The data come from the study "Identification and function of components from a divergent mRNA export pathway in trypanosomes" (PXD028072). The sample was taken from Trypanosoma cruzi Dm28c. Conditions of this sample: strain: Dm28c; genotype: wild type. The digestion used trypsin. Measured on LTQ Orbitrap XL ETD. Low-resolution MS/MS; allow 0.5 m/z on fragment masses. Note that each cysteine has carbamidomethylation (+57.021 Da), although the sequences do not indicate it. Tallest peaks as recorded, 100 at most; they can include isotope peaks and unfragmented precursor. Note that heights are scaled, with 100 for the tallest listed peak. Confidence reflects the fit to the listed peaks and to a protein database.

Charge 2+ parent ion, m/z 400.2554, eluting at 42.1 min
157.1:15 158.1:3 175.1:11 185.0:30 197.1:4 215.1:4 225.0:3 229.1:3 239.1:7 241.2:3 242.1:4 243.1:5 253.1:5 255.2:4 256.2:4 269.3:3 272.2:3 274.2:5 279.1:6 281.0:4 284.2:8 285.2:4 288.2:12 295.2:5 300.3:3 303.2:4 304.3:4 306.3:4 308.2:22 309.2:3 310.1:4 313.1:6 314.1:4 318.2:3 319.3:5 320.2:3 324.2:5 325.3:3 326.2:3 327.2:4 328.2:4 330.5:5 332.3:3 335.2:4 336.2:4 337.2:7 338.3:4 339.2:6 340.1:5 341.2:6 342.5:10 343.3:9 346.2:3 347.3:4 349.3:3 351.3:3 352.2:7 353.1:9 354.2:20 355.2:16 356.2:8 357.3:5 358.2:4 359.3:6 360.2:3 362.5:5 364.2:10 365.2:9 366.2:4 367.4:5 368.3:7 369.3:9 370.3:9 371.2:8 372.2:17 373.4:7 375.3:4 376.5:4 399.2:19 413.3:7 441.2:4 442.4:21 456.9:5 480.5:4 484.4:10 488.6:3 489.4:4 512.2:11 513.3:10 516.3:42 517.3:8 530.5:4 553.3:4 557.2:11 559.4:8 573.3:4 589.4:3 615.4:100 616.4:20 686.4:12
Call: LAVEVIR 0.98
Molecular formula: C36H66N10O10
Theoretical neutral mass: 798.4963 Da
Matched intensity: 37%
Protein: PCI domain-containing protein (TCDM_05619, V5BDS8)
Measured neutral mass: 798.496 Da
Annotated peaks:
ion	m/z
a2 or y1-H2O	157.1
y1	175.1
b2	185.0
b3	284.2
y2	288.2
y5²⁺	308.2
b4	413.3
b5	512.2
y4	516.3
y4 isotope	517.3
y5	615.4
y5 isotope	616.4
y6	686.4